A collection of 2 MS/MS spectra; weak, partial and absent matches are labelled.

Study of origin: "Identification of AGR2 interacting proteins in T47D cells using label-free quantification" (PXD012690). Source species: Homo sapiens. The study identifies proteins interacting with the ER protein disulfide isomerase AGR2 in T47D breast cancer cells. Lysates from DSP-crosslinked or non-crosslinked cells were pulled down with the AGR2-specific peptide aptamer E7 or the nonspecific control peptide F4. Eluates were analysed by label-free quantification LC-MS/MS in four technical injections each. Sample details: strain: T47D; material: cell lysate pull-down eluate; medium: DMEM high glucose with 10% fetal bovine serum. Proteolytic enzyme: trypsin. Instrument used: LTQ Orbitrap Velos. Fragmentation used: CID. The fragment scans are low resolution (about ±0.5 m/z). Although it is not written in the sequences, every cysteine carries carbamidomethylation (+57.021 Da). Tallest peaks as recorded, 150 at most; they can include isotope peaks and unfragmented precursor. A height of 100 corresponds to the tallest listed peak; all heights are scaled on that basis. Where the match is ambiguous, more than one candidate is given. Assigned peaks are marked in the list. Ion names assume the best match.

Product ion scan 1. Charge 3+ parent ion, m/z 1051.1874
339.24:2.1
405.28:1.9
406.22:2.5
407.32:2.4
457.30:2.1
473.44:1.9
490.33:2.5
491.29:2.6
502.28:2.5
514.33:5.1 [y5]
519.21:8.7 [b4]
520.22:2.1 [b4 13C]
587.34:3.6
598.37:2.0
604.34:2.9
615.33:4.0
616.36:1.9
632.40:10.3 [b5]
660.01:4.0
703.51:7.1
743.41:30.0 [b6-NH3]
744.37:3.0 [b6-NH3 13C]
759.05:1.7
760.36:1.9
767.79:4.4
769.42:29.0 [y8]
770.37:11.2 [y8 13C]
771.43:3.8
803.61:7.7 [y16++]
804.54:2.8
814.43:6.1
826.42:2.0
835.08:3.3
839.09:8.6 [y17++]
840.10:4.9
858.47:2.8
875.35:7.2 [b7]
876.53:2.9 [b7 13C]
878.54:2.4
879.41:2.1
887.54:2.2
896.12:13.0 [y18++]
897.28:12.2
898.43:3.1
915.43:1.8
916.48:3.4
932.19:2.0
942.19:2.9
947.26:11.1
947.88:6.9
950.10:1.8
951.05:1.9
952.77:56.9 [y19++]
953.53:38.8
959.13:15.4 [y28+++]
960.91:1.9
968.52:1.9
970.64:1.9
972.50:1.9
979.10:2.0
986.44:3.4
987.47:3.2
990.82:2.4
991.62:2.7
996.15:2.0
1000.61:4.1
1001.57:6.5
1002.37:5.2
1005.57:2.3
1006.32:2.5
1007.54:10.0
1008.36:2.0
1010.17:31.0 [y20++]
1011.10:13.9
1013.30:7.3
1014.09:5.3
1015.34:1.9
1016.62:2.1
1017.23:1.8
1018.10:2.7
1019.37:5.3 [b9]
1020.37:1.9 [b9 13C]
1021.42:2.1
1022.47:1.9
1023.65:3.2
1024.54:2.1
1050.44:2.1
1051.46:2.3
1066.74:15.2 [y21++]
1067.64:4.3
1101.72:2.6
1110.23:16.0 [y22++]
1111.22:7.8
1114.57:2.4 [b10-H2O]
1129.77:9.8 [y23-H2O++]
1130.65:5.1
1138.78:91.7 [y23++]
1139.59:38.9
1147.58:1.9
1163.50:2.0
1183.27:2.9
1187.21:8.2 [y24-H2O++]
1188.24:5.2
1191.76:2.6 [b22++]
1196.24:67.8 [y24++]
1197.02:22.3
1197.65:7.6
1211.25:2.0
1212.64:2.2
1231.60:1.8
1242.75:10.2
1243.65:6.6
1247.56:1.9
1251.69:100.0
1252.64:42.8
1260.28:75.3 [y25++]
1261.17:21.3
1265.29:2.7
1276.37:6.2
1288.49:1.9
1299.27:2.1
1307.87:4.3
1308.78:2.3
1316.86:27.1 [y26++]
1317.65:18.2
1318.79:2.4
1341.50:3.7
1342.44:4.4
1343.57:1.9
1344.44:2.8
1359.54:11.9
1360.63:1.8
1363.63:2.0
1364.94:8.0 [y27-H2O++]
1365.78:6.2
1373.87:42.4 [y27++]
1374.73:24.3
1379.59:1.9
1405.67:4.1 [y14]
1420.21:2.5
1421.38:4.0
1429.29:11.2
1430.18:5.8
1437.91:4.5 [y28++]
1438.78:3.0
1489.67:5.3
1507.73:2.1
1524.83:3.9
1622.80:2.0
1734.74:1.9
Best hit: IYQNIQDGSLDLNAAESGVQHKPSAPQGGR picked at isotope +1, good
Modified residues: none
Intensity explained: 47%
Protein's organism: Homo sapiens
Residues the ladder does not order: I1-Y2, A15-E16, S17-K22, P23-A25, P26-R30

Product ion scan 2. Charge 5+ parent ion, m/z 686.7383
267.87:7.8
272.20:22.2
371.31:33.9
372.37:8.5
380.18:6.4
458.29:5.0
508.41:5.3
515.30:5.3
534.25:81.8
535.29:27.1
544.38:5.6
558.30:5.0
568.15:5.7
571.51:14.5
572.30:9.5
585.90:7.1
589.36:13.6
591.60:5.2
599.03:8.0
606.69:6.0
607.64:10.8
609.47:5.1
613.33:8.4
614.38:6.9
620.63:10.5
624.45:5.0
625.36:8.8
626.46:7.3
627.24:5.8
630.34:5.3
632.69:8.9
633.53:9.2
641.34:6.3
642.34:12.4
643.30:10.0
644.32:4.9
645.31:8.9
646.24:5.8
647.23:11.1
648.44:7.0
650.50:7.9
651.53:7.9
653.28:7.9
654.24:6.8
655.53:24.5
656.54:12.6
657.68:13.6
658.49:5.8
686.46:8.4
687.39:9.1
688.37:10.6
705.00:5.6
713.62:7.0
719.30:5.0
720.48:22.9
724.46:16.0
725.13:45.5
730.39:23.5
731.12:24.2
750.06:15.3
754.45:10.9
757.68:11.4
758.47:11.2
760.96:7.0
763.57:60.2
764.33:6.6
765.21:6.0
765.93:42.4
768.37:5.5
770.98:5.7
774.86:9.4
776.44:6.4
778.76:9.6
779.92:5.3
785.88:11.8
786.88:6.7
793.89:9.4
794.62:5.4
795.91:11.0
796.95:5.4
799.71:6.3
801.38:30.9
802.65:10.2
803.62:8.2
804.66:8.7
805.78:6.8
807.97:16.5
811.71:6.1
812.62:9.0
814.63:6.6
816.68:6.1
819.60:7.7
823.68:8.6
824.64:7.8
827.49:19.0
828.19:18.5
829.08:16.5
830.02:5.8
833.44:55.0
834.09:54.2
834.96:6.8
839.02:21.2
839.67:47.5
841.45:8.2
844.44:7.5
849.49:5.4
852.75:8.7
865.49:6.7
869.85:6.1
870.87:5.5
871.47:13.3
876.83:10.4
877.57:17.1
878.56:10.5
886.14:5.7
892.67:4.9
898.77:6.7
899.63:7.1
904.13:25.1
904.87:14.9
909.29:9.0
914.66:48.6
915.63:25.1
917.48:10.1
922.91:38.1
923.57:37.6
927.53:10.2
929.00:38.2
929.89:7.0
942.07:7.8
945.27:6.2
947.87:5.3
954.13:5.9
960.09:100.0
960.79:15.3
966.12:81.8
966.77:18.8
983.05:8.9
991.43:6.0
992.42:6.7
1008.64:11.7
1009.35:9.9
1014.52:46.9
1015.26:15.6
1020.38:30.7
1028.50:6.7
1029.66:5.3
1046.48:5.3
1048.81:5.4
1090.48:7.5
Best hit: unidentified